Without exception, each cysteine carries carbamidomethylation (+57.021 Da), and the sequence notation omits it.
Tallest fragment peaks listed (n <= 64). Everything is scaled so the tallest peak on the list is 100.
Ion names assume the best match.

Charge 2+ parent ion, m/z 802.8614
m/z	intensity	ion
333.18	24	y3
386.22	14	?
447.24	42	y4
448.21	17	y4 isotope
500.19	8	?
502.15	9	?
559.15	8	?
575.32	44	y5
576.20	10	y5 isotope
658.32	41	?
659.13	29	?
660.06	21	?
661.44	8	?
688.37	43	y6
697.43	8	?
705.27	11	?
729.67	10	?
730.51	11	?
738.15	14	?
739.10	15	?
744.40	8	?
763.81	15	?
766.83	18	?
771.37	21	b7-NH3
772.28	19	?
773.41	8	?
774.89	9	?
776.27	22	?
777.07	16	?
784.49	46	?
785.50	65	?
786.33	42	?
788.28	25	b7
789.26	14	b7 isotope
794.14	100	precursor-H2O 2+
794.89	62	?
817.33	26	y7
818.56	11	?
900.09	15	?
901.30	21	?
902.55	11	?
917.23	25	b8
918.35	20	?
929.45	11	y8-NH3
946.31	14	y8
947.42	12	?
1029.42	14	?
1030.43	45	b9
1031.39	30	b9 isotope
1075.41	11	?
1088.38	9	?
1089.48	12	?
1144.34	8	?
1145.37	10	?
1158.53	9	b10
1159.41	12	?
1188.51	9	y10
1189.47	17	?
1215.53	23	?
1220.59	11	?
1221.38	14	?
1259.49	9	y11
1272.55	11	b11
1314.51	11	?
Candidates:
#1 (ac)-SSEANQEELQNGTR: 99%
Modified residues: acetylation on the N-terminus | Elemental formula: C62H101N21O29 | Share of listed intensity explained: 40% | Cleavages seen: 8 of 13 | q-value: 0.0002 | Species: Ceratopteris richardii | Measured neutral mass: 1603.708 Da

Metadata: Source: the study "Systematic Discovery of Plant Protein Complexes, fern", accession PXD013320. Species of origin: Ceratopteris richardii. Frozen fronds powdered, extracted in Tris/NaCl/NP40 buffer, fractionated by SEC (BioSep SEC-s4000), SP3 bead digestion with trypsin, C18 desalting, Orbitrap Fusion data-dependent CID, 75 min gradient. Conditions of this sample: run type: fraction series; material: frond extract; extract: native extract, size exclusion chromatography. Proteins were subjected to digestion with trypsin. MS instrument: Orbitrap Fusion. MS2 resolution: low (0.5 m/z tolerance).